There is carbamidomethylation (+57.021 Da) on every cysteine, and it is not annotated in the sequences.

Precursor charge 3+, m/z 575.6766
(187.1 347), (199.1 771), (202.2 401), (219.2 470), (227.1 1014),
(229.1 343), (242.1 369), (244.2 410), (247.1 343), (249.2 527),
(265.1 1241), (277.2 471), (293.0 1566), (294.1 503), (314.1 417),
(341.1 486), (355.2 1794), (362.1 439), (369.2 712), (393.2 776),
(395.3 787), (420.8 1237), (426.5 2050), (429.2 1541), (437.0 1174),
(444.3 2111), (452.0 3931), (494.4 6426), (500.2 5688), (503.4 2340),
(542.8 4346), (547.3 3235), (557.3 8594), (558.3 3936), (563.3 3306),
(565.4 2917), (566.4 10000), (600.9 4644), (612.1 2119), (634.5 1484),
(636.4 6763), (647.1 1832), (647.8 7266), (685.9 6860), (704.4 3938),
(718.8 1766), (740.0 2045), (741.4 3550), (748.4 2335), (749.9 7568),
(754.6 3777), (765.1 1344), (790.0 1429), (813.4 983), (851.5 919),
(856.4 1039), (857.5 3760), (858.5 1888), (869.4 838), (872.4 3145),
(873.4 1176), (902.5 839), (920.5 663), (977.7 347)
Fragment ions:
393.2	y3
314.1	y5++
869.4	y7
557.3	y9++
600.9	y10++
636.4	y11++
685.9	y12++
749.9	y13++
227.1	b2
856.4	b8
429.2	b8++
199.1	a2
355.2	b3 or b7++
Proposed sequence: LLQVASPFLEPHLVR(+6)
Confidence: confident
Elemental formula: C75[13C]6H131N21O20
Precursor error: -0.0 ppm
Cleavages seen: 8 of 14
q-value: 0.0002
Source protein: Nuclear pore complex protein Nup155 (NUP155, O75694)
Protein's organism: Homo sapiens

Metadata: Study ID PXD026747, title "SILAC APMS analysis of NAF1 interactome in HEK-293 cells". Sample source (organism): Homo sapiens. Sample conditions: strain: Flp-In T-REx 293; material: cells; time: 3 h induction. Digestion of the proteins employed trypsin. The instrument was LTQ Orbitrap Elite. Fragment masses are of low resolution, good to about 0.5 m/z.